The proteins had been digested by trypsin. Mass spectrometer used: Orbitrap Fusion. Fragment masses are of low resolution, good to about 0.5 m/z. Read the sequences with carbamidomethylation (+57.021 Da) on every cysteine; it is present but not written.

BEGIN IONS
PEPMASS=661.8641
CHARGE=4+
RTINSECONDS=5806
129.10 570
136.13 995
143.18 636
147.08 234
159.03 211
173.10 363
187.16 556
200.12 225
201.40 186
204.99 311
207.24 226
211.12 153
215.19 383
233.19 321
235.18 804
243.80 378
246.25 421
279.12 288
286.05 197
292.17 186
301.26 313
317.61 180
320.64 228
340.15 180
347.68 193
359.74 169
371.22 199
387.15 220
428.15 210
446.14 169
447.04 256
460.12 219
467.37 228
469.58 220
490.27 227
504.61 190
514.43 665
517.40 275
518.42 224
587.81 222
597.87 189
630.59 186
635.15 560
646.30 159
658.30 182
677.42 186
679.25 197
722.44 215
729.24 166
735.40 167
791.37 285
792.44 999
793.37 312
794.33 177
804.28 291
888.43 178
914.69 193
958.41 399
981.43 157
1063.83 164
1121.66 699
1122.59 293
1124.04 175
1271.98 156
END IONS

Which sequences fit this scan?
KQASVYDVATLLPHYAGTLVAAEVK, secure

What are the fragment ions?
792.44 is b7, 136.13 is Imm-Y, 1121.66 is y11, 514.43 is b5, 129.10 is y1-H2O or b2++, 246.25 is y2, 958.41 is y10 or b18++, 793.37 is b7 isotope, 1122.59 is y11 isotope, 517.40 is y5, 147.08 is y1, 677.42 is b6, 446.14 is y4 or b8++, 735.40 is y14++

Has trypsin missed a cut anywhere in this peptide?
After K1; 1 in total.

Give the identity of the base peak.
Ion: b7. m/z: 792.44. Corresponds to the first 7 residues (KQASVYD), charge 1+.

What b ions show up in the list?
b5, b6 and b7.